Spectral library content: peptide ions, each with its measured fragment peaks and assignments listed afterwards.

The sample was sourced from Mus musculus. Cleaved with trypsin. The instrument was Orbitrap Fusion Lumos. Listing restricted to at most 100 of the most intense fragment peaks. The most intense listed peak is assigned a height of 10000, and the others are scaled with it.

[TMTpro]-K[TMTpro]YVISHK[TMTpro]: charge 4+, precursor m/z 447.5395
110.07[8169] immonium H
120.07[183]
120.08[265]
136.08[2510] immonium Y
152.08[204]
155.09[163]
156.08[720]
158.09[160]
166.06[189]
167.09[233]
173.15[159]
175.12[541]
179.09[429]
197.10[663] int SH-CO
201.12[177] int IS
207.09[271] int SH-H2O
222.16[267]
225.10[1418] int SH
230.17[1912]
232.18[277]
235.14[490] int YV-CO
243.11[356]
263.14[274] int YV
285.69[261]
288.69[165]
294.19[278]
305.21[3350] intact tag
322.24[228]
323.22[784]
363.24[157]
368.76[199]
388.29[3040]
405.31[272]
428.24[286]
428.80[160]
431.25[307]
433.26[379]
433.31[189] y1-H2O
434.29[203] y1-NH3
450.29[298]
451.32[9771] y1
461.30[419]
490.33[177]
499.83[334]
500.37[194]
508.35[294]
521.29[206]
535.00[168]
549.30[289]
550.39[160]
570.37[229] y2-H2O
576.38[191]
579.36[193]
588.38[6958] y2
598.35[190]
609.39[155]
657.40[1221] y3-H2O
675.41[4956] y3
709.52[645] a1
712.45[223]
715.45[199]
717.42[196]
737.52[5610] b1
743.46[426]
769.44[203]
770.49[247] y4-H2O
788.49[1321] y4
810.52[303]
816.53[566]
838.51[351]
872.58[2109] a2
887.56[231] y5
894.07[281] p++
894.51[173]
900.58[10000] b2
928.61[174]
929.62[269]
952.59[458]
971.65[3103] a3
999.65[8135] b3
1024.63[161]
1038.62[159]
1050.62[208] y6
1084.74[781] a4
1112.73[2642] b4
1164.70[258]
1171.77[367] a5
1181.75[1254] b5-H2O
1199.76[1849] b5
1303.73[191]
1306.72[180]
1315.75[164]
1321.78[306]
1324.78[170]
1341.15[205]
1402.85[274]
1465.87[386]
1472.88[399]
1557.97[170]
1627.00[501]
Probability: 99%

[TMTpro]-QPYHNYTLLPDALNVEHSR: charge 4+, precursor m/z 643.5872
110.07[2573] immonium H
120.08[209]
136.08[340] immonium Y
157.13[320]
175.12[972] y1
185.09[684] int PD-CO
186.12[273]
200.11[312] y3++
213.09[2891] int PD
215.14[435] int TL
228.13[439] int LN
233.13[202]
238.12[257]
249.10[211] int EH-H2O
262.15[787] y2
267.11[216] int EH
278.11[245] int NY
284.12[2443] int PDA
305.21[342] intact tag
314.16[342] y5++
319.16[237]
326.17[356] int LPD
351.20[341]
360.19[257]
361.15[605]
369.21[416]
382.18[461] y3-NH3
390.30[309]
396.19[242]
399.21[2869] y3
401.73[863]
418.30[1072]
427.73[590] y7++
433.27[3347] b1
444.22[253]
451.32[642]
458.75[462]
498.21[219]
510.24[524] y4-H2O
528.25[4336] y4
531.78[206]
538.23[264]
549.28[401]
553.78[352]
560.77[407] y10-NH3++
564.40[593]
595.30[651]
604.30[360]
609.31[256] y5-H2O
627.32[2722] y5
637.31[677]
651.84[258]
665.40[461] a3
693.39[2859] b3
708.88[273] b9-H2O++
717.38[206]
717.96[221]
724.34[1409] y6-NH3
741.36[8281] y6
752.33[1355]
758.33[263]
813.48[317]
828.45[390]
830.45[3008] b4
831.49[225]
837.42[303] y7-NH3
854.45[1949] y7
865.41[314]
908.39[279]
925.49[2097] y8
944.49[4854] b5
1023.49[484] y9-NH3
1040.51[1567] y9
1071.46[206]
1072.46[646]
1079.56[1124] a6
1107.55[3728] b6
1119.56[284] y10-H2O
1120.54[801] y10-NH3
1137.56[5454] y10
1164.58[1415]
1167.57[236]
1173.57[826]
1180.60[577] a7
1190.59[10000] b7-H2O
1208.60[5610] b7
1249.66[315]
1250.64[305] y11
1275.68[466]
1277.66[984]
1286.66[416]
1293.69[1234] a8
1303.67[6108] b8-H2O
1321.69[6543] b8
1406.77[642] a9
1417.75[649] b9-NH3
1434.77[5918] b9
1646.85[1968] b11
1717.88[822] b12
1927.89[205]
Probability: 99%

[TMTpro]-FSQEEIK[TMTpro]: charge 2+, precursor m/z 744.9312
110.07[277]
120.08[236] immonium F
173.15[478]
175.12[543]
179.17[506]
230.17[3013]
230.81[334]
232.18[969]
233.18[2164]
239.14[387]
273.17[366]
277.25[330]
279.18[413]
286.50[331]
293.15[371]
305.21[3462] intact tag
310.14[322]
321.21[575]
388.29[765]
409.04[347]
418.30[496]
424.29[2112] a1
439.16[348]
451.32[6313] y1
452.28[5220] b1
474.18[621] int SQEE
486.94[359]
506.35[3584]
511.32[440] a2
539.31[1603] b2
564.40[3801] y2
655.20[369]
662.36[463]
667.37[1332] b3
675.44[598]
685.44[709]
693.44[2793] y3
768.42[927] a4
796.41[4116] b4
822.49[1401] y4
897.46[1034] a5
925.46[5977] b5
933.53[715] y5-NH3
950.54[891] y5
1010.55[1052] a6
1019.56[539] y6-H2O
1037.58[3074] y6
1038.55[3804] b6
1056.55[595]
1184.64[1805]
1256.68[697]
1259.69[1367]
1310.70[1097]
1314.72[989]
1327.72[3953]
1328.72[10000]
1470.85[1725]
Probability: 85%
Close rivals: [TMTpro]-FSQEELK[TMTpro] (10%)